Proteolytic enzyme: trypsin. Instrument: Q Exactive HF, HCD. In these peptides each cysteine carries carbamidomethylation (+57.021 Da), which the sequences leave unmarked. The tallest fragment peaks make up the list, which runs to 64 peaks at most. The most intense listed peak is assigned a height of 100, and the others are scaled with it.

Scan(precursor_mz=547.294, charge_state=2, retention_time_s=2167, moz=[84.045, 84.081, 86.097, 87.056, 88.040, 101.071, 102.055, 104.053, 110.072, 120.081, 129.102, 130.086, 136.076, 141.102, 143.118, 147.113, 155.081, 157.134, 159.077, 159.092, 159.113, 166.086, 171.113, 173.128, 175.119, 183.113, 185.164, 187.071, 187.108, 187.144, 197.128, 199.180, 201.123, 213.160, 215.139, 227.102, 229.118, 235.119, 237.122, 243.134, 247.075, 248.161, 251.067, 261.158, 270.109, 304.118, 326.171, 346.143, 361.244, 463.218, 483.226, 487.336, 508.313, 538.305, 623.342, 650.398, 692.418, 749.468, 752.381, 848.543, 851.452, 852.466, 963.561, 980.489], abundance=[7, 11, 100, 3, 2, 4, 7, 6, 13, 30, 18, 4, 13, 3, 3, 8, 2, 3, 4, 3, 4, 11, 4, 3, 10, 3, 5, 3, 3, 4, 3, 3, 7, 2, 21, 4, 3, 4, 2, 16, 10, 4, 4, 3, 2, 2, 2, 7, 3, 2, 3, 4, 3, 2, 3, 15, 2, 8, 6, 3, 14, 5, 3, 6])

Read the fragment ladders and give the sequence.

A precursor at m/z 547.294 with charge 2+ means a neutral mass of 1092.573 Da.

Here is the y series, read from the C-terminus and starting from water plus a proton (19.018):
y1 147.113: +128.095 = K
y2 248.161: +101.048 = T
y3 361.244: +113.083 = L/I
y4 508.313: +147.069 = F
y5 623.342: +115.029 = D
y6 752.381: +129.039 = E
y7 851.452: +99.071 = V
y8 980.489: +129.037 = E
Final y -> MH+: 113.09 = L/I

The peptide matched here is IEVEDFLTK; its mass is calculated as 1092.570 Da. Telling L from I takes more than these masses.

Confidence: 0.99
Ion assignments:
| m/z | ion |
|---|---|
| 147.113 | y1 |
| 248.161 | y2 |
| 361.244 | y3 |
| 508.313 | y4 |
| 623.342 | y5 |
| 752.381 | y6 |
| 851.452 | y7 |
| 980.489 | y8 |
| 243.134 | b2 |
| 129.102 | y1-H2O |
| 130.086 | y1-NH3 |
| 215.139 | a2 |
| 201.123 | int. EV-CO |
| 229.118 | int. EV |
| 261.158 | int. FL |
| 84.045 | imm. E-H2O |
| 84.081 | imm. K-NH3 |
| 86.097 | imm. L/I |
| 88.040 | imm. D |
| 102.055 | imm. E |
| 120.081 | imm. F |